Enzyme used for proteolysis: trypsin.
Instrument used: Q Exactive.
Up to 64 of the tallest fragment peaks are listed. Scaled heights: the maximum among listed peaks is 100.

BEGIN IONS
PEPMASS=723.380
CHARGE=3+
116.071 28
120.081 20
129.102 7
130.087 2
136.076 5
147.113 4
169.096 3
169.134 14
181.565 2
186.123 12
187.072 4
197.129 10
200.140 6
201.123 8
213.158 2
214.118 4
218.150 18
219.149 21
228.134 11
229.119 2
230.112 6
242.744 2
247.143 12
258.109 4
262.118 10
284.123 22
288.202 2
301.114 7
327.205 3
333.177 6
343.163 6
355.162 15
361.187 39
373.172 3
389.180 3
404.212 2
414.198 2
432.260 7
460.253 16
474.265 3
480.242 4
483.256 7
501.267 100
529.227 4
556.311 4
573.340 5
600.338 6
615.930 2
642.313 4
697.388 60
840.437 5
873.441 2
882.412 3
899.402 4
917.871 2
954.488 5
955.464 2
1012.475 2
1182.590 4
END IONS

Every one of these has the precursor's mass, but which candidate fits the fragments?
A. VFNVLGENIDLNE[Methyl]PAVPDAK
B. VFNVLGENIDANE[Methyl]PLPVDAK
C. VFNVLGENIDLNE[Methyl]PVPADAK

C = VFNVLGENIDLNE[Methyl]PVPADAK. The b and y ion matches total 13 for A, 9 for B and 15 for C.

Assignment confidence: 90%
Assignments: 501.267 (y5) | 697.388 (y7) | 361.187 (b3) | 284.123 (int PAD) | 219.149 (a2) | 120.081 (immonium F) | 218.150 (y2) | 460.253 (b4) | 355.162 (int NE[Methyl]P) | 169.134 (int PV-28) | 247.143 (b2) | 186.123 (int NV-28) | 228.134 (int NI) | 197.129 (int PV) | 262.118 (int FN) | 201.123 (y2-17) | 432.260 (a4) | 301.114 (int GEN) | 483.256 (y5-18) | 129.102 (y1-18) | 200.140 (y2-18) | 230.112 (int NE[Methyl]-28) | 600.338 (y6) | 343.163 (int NID) | 333.177 (y3) | 954.488 (y9) | 840.437 (y8) | 573.340 (b5) | 1182.590 (y11) | 147.113 (y1) | 556.311 (b5-17) | 258.109 (int NE[Methyl]) | 480.242 (int PVPAD) | 187.072 (int GE) | 214.118 (int NV) | 327.205 (int NVL) | 169.096 (int PA) | 414.198 (int LGEN) | 404.212 (y4) | 873.441 (b8) | 229.119 (int ID) | 213.158 (int VL) | 130.087 (y1-17)